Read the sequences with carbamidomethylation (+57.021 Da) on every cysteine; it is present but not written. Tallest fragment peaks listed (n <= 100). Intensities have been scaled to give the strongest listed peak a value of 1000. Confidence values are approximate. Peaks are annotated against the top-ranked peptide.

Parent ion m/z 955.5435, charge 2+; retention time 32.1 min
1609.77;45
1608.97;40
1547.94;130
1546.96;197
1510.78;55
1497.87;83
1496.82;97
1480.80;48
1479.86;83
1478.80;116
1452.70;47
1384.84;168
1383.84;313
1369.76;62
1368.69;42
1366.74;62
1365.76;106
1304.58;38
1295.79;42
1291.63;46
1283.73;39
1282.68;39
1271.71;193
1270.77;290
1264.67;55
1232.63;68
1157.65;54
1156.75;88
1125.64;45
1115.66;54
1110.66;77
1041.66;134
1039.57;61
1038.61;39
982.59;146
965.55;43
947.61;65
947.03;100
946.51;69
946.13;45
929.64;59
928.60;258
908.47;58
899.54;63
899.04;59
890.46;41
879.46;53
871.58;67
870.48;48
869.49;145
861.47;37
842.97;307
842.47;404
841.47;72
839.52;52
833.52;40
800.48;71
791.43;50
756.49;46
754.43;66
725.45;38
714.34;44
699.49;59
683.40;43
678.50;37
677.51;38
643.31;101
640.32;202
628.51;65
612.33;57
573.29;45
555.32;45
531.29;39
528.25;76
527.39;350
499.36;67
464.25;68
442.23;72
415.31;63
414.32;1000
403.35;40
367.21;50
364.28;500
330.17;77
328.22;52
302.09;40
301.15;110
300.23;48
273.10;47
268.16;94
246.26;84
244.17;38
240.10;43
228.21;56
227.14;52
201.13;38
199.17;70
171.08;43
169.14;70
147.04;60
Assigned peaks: y1 = 147.04 | a2 = 199.17 | b2 = 227.14 | y2-H2O = 228.21 | y2 = 246.26 | y3-NH3 = 300.23 | b3 = 364.28 | y4 = 414.32 | y4 isotope = 415.31 | a4 = 499.36 | y5 or b4 = 527.39 | y6 = 628.51 | b5 = 640.32 | y7 = 699.49 | b6 = 754.43 | y8 = 800.48 | a7 = 841.47 | y16 2+ = 842.47 | b7 = 869.49 | b7 isotope = 870.48 | y9 = 871.58 | y17 2+ = 899.04 | y10 = 928.60 | y10 isotope = 929.64 | b8-NH3 = 965.55 | b8 = 982.59 | b9 = 1039.57 | y11 = 1041.66 | b10 = 1110.66 | y12 = 1156.75 | y12 isotope = 1157.65 | b12-H2O = 1264.67 | y13 = 1270.77 | y13 isotope = 1271.71 | b12 = 1282.68 | b12 isotope = 1283.73 | b13-H2O = 1365.76 | y14 = 1383.84 | y14 isotope = 1384.84 | b14-H2O = 1478.80 | b14 = 1496.82 | b14 isotope = 1497.87 | y15 = 1546.96 | y15 isotope = 1547.94
What it could be:
1. IIHYLNDIGATATIPAVK (confident, 99%)
Modified residues: none | Calculated monoisotopic mass: 1909.0673 Da | Explained intensity: 66% | Cleavages seen: 15 of 17 | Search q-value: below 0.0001 | Protein match: Ferritin Dps family protein (Nmar_0573, A9A256) | Protein positions: 58-75 | Protein's organism: Nitrosopumilus maritimus | Residues the ladder does not order: T13-I14, P15-A16

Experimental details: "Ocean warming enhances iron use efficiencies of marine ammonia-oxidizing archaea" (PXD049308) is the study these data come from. Material from Nitrosopumilus maritimus SCM1 was analysed. Recorded for this sample: strain: SCM1; material: whole cells; medium: trace metal clean medium with 1 mM ammonia. Proteins were cut into peptides with trypsin. What were the spectra measured on? Orbitrap Fusion. Expect fragment mass errors of up to 0.5 m/z.